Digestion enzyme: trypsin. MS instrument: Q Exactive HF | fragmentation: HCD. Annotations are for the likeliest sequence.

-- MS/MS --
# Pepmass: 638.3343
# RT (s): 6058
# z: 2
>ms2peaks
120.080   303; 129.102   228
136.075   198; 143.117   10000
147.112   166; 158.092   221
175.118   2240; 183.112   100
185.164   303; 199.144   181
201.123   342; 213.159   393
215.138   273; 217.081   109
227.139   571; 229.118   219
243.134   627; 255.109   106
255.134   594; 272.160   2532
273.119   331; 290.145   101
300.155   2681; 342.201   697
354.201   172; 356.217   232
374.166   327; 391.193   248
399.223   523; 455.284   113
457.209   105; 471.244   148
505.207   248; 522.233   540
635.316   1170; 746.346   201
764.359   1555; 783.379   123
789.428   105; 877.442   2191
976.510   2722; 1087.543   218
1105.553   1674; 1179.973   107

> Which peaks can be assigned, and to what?
a1 (143.117) | y1-NH3 (158.092) | y1 (175.118) | VI-CO internal (185.164) | EV-CO internal (201.123) | VI internal (213.159) | IE-CO internal (215.138) | TD internal (217.081) | EV internal (229.118) | IE internal (243.134) | a2 (272.160) | y2-NH3 (273.119) | y2 (290.145) | b2 (300.155) | EVI internal (342.201) | IEI internal (356.217) | y3-NH3 (374.166) | y3 (391.193) | b3 (399.223) | VIEI internal (455.284) | EVIE internal (471.244) | y4-NH3 (505.207) | y4 (522.233) | y5 (635.316) | y6-H2O (746.346) | y6 (764.359) | y7 (877.442) | y8 (976.510) | y9-H2O (1087.543) | y9 (1105.553)

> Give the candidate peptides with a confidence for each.
[Carbamidomethyl]-IEVIEIMTDR (confidence 85%)

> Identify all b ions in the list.
b2 and b3.

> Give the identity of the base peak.
The ion a1 accounts for m/z 143.117: the first residue (I), charge 1+, minus CO.

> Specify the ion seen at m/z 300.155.
The signal at m/z 300.155 is annotated b2: the first 2 residues (IE), charge 1+.

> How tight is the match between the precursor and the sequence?
Referenced to the computed m/z of 638.3343, the error is 0.0 ppm.